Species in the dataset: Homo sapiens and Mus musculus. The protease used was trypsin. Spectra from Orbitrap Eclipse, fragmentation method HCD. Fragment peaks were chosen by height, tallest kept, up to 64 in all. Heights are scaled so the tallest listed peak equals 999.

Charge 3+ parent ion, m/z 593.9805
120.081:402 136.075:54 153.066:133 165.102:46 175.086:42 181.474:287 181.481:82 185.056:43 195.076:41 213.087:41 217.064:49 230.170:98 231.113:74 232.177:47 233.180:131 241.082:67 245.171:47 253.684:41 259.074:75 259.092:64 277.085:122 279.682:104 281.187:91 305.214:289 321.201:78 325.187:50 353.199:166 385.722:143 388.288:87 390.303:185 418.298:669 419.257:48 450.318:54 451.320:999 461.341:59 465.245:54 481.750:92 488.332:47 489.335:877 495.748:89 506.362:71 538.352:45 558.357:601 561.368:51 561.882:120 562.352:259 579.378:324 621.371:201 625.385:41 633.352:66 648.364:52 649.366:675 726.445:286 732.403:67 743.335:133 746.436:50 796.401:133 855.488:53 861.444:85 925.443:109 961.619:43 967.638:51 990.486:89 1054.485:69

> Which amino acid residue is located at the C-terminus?
K = lysine.

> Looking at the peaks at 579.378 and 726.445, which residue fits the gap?
Between the peaks lies a gap of 147.067, matching phenylalanine (F), for which the residue mass is 147.068.

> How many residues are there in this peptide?
A total of 9 residues.

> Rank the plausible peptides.
[TMTpro]-LAC[Carbamidomethyl]M[Oxidation]EEFQK[TMTpro] (99%)

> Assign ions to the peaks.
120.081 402 immonium F
136.075 54 n/a
153.066 133 n/a
165.102 46 n/a
175.086 42 n/a
181.474 287 n/a
181.481 82 n/a
185.056 43 n/a
195.076 41 n/a
213.087 41 n/a
217.064 49 n/a
230.170 98 n/a
231.113 74 n/a
232.177 47 n/a
233.180 131 n/a
241.082 67 int(EE-H2O)
245.171 47 n/a
253.684 41 n/a
259.074 75 int(M[Oxidation]E-H2O)
259.092 64 int(EE)
277.085 122 int(M[Oxidation]E)
279.682 104 n/a
281.187 91 n/a
305.214 289 intact tag
321.201 78 n/a
325.187 50 n/a
353.199 166 n/a
385.722 143 n/a
388.288 87 n/a
390.303 185 a1
418.298 669 b1
419.257 48 n/a
450.318 54 n/a
451.320 999 y1
461.341 59 a2
465.245 54 n/a
481.750 92 n/a
488.332 47 n/a
489.335 877 b2
495.748 89 n/a
506.362 71 n/a
538.352 45 n/a
558.357 601 n/a
561.368 51 y2-H2O
561.882 120 n/a
562.352 259 y2-NH3
579.378 324 y2
621.371 201 a3
625.385 41 n/a
633.352 66 n/a
648.364 52 n/a
649.366 675 b3
726.445 286 y3
732.403 67 b4-CH4SO
743.335 133 n/a
746.436 50 n/a
796.401 133 b4
855.488 53 y4
861.444 85 b5-CH4SO
925.443 109 b5
961.619 43 n/a
967.638 51 n/a
990.486 89 b6-CH4SO
1054.485 69 b6

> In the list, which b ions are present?
b1, b2, b3, b4, b5 and b6.

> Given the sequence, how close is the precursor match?
The calculated value is m/z 593.9804, and the resulting error is +0.3 ppm.

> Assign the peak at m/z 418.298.
m/z 418.298 is due to b1, that is, the first residue (L), charge 1+.

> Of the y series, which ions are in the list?
y1, y2, y3 and y4.